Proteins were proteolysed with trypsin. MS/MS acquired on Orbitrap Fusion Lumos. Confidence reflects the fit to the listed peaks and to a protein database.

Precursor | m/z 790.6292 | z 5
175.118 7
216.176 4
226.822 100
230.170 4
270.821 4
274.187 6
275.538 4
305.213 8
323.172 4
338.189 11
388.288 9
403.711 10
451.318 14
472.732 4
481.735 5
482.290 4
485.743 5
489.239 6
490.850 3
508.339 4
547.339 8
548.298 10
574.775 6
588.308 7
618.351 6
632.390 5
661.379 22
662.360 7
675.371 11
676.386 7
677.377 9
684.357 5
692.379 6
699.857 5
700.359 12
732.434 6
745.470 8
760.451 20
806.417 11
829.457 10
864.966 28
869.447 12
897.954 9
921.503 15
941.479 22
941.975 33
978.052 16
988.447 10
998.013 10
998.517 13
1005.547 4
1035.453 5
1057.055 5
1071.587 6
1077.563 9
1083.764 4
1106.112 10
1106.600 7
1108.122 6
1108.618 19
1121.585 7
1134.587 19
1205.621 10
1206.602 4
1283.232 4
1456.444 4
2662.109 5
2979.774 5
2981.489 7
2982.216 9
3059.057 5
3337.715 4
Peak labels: 175.118 [y1], 305.213 [whole tag], 548.298 [b2], 661.379 [b3], 677.377 [internal K[TMTpro]ED], 760.451 [b4], 806.417 [internal EK[TMTpro]ED], 864.966 [b9²⁺], 869.447 [y11²⁺], 897.954 [y12²⁺], 921.503 [b10²⁺], 941.479 [y13²⁺], 941.975 [y13²⁺ 13C], 978.052 [b11²⁺], 988.447 [y7], 998.013 [y14²⁺], 998.517 [y14²⁺ 13C]
Best match: [TMTpro]-QDLVYEK[TMTpro]EDLLISGPGK[TMTpro]YPEYNFYR [probable]
PTMs: a TMTpro tag on the N-terminus, a TMTpro tag on K7 and a TMTpro tag on K17
Elemental formula: C165[13C]21H281N35[15N]6O52
Monoisotopic mass: 3948.1131 Da
Precursor error: -0.9 ppm
Share of listed intensity explained: 36%
Bonds covered: 11 of 24
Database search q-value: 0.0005